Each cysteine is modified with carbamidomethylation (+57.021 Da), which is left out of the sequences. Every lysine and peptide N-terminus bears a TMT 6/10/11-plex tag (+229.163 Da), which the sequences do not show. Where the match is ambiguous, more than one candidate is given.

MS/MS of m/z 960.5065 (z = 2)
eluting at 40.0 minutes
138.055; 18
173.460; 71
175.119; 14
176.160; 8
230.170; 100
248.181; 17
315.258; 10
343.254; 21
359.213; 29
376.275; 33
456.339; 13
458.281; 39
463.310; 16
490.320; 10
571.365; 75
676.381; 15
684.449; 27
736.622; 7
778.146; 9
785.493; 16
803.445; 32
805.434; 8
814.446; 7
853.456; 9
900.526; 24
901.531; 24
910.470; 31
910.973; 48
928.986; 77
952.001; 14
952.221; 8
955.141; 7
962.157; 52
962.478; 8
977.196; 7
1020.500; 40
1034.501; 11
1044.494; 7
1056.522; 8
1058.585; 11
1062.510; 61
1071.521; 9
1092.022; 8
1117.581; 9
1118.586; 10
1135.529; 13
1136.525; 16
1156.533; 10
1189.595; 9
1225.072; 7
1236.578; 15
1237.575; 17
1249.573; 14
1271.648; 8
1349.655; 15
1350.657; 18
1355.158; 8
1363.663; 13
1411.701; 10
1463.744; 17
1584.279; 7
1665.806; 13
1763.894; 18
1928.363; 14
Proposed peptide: EVILTN[+0.9840]GCPGGESK
Certainty: highly likely, 90%
Mods: deamidation on N6
Theoretical neutral mass: 1919.0076 Da
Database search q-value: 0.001
Protein match: Sperm acrosome membrane-associated protein 1 (SPACA1, Q9HBV2)
Observed mass: 1918.998 Da
Order not fixed by the main ion series: G7-C8, P9-G10, G11-E12
Interpreted peaks: 230.170 whole tag | 359.213 b1 | 376.275 y1 | 458.281 b2 | 463.310 y2 | 571.365 b3 | 684.449 b4 | 785.493 b5 | 803.445 y6 | 900.526 b6 | 901.531 b6 M+1 | 952.001 parent-NH3++ | 1020.500 y8 | 1117.581 b8 | 1118.586 b8 M+1 | 1135.529 y9 | 1136.525 y9 M+1 | 1236.578 y10 | 1237.575 y10 M+1 | 1271.648 b10 | 1349.655 y11 | 1350.657 y11 M+1

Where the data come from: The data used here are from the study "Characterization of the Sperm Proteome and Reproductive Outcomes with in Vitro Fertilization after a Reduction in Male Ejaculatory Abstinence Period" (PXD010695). Organism of origin: Homo sapiens. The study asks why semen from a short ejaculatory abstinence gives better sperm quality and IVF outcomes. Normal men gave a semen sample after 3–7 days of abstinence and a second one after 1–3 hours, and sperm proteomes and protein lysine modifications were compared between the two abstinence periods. Recorded for this sample: material: sperm from semen; clinical group: normal. The digestion used trypsin. Fragmentation was carried out by HCD, with Orbitrap Fusion as the instrument.